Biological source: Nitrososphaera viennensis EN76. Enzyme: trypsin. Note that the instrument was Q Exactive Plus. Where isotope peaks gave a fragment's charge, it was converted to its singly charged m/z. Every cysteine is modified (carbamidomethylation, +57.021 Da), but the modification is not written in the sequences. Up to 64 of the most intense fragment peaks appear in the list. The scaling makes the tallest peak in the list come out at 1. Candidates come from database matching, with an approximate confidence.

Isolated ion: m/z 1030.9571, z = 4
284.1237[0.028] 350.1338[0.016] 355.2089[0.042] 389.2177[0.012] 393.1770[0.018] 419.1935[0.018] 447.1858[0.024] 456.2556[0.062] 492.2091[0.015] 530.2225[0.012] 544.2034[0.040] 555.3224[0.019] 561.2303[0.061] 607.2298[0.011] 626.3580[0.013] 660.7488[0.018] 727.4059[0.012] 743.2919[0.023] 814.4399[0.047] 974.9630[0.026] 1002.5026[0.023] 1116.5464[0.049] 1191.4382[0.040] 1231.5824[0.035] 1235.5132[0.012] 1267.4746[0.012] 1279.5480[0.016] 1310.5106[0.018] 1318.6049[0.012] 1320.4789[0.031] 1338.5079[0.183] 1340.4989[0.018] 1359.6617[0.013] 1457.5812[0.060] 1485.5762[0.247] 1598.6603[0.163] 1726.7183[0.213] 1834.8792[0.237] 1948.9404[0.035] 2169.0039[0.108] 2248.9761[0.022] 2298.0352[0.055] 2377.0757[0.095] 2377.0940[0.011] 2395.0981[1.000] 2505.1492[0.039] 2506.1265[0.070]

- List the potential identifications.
    AADYADMNHDSFFLQPEGYNPSGSFKDNGMSTAVTHAK: 99%

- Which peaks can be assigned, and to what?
  y23 (2395.0981) | b13 (1485.5762) | y18 (1834.8792) | b15 (1726.7183) | b12 (1338.5079) | b14 (1598.6603) | y21 (2169.0039) | y24-NH3 (2506.1265) | y4 (456.2556) | internal PEGYN (561.2303) | a13 (1457.5812) | y22 (2298.0352) | y11 (1116.5464) | y8 (814.4399) | y3 (355.2089) | b11 (1191.4382) | y24-H2O (2505.1492) | y12 (1231.5824) | internal PEG (284.1237) | y19^2 (974.9630) | internal PEGY (447.1858) | b13^2 (743.2919) | y10 (1002.5026) | y5 (555.3224) | b12-H2O^2 (660.7488) | a12 (1310.5106) | internal ADY (350.1338) | b5 (492.2091) | y6 (626.3580) | y13 (1359.6617) | y7 (727.4059) | internal FLQ (389.2177) | b6 (607.2298) | y23-H2O (2377.0940)

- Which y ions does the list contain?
  y3, y4, y5, y6, y7, y8, y10, y11, y12, y13, y18, y19, y21, y22 and y23.

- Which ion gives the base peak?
  Ion: y23. m/z: 2395.0981. Corresponds to the last 23 residues (PEGYNPSGSFKDNGMSTAVTHAK), charge 1+.